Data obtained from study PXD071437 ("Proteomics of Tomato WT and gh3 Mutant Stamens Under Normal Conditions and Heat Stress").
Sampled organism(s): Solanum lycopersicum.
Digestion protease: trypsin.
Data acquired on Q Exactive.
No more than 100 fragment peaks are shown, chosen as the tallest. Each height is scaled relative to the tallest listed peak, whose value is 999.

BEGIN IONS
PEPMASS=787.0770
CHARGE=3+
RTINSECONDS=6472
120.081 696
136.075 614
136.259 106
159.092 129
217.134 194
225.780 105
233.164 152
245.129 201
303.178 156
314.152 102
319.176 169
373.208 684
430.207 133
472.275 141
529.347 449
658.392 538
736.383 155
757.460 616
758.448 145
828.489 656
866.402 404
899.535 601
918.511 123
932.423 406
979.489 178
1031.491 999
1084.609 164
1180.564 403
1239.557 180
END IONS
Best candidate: FLDSAHFNVPFGQAAVELLAGR (90%)
Chemical formula: C109H163N29O30; Calculated mass: 2358.2121 Da; Share of listed intensity explained: 62%; Protein's organism: Solanum lycopersicum; Order not shown by the fragments: F1-N8, P10-F11, G12-Q13, A20-R22
Peak annotations: 1031.49 b9 | 120.08 Imm-F | 828.49 y8 | 757.46 y7 | 899.54 y9 | 658.39 y6 | 529.35 y5 | 932.42 b8 | 245.13 PF internal | 217.13 PF-28 internal | 1084.61 y11 | 303.18 y3 | 233.16 a2 | 430.21 PFGQ internal